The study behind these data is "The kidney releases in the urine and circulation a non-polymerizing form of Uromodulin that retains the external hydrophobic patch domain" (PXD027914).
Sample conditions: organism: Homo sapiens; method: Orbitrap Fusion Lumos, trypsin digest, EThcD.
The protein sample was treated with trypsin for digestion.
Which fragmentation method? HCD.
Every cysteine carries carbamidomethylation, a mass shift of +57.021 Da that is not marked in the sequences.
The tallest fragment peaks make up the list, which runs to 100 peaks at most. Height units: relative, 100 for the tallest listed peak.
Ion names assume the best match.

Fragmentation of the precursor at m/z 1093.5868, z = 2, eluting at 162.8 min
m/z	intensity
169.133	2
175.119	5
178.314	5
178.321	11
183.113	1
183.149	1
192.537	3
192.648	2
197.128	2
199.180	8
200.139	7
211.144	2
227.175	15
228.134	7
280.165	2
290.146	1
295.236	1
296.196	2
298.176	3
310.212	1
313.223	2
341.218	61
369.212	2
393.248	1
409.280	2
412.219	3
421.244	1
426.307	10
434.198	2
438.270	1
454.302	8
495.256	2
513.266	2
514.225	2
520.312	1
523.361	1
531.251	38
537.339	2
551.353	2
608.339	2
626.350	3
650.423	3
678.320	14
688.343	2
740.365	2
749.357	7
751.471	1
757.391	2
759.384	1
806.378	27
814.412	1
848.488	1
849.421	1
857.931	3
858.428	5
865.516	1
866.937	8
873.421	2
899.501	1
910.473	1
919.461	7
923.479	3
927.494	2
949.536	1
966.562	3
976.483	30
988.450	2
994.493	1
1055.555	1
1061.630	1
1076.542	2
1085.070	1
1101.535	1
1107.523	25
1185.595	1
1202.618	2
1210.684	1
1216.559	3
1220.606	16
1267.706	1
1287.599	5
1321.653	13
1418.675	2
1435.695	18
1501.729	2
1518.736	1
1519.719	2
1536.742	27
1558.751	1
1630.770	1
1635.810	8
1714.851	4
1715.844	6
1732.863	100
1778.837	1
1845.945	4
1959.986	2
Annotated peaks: 169.133 = internal-PV-CO; 175.119 = y1; 183.149 = internal-LP-CO; 197.128 = internal-PV; 199.180 = a2; 200.139 = internal-LN-CO; 211.144 = internal-LP; 227.175 = b2; 228.134 = internal-LN; 280.165 = internal-PVT-H2O; 290.146 = y2; 298.176 = internal-PVT; 310.212 = internal-LPV; 313.223 = a3; 341.218 = b3; 412.219 = internal-PVTN; 426.307 = a4; 434.198 = y4; 438.270 = internal-LNLP; 454.302 = b4; 513.266 = internal-PVTNT; 514.225 = y5-NH3; 523.361 = a5; 531.251 = y5; 551.353 = b5; 626.350 = internal-PVTNTL; 650.423 = b6; 678.320 = y6; 749.357 = y7; 751.471 = b7; 806.378 = y8; 848.488 = b8-NH3; 857.931 = y17-H2O++; 858.428 = y17-NH3++; 865.516 = b8; 866.937 = y17++; 919.461 = y9; 923.479 = y18++; 949.536 = b9-NH3; 966.562 = b9; 976.483 = y10; 1061.630 = b10-H2O; 1085.070 = prec-NH3++; 1107.523 = y11; 1210.684 = b11; 1220.606 = y12; 1267.706 = b12; 1321.653 = y13; 1418.675 = y14-NH3; 1435.695 = y14; 1518.736 = y15-H2O; 1519.719 = y15-NH3; 1536.742 = y15; 1635.810 = y16; 1714.851 = y17-H2O; 1715.844 = y17-NH3; 1732.863 = y17; 1845.945 = y18; 1959.986 = y19
Assignment: LLNLPVTNTLMGLGAFPGSDR, probability 0.99
Elemental formula: C97H160N26O29S; Theoretical neutral mass: 2185.1565 Da; Error: +1.2 ppm; Backbone bonds with an ion: 18 of 20; Neutral mass: 2185.159 Da
Likely co-fragmented peptide: VVPLFETLADLDNAGPVMER/2 at m/z 1093.56, with 296.196 = b3; 409.280 = b4; 688.343 = y6; 759.384 = y7; 873.421 = y8; 988.450 = y9; 1101.535 = y10; 1216.559 = y11; 1287.599 = y12; 1501.729 = y14; 1630.770 = y15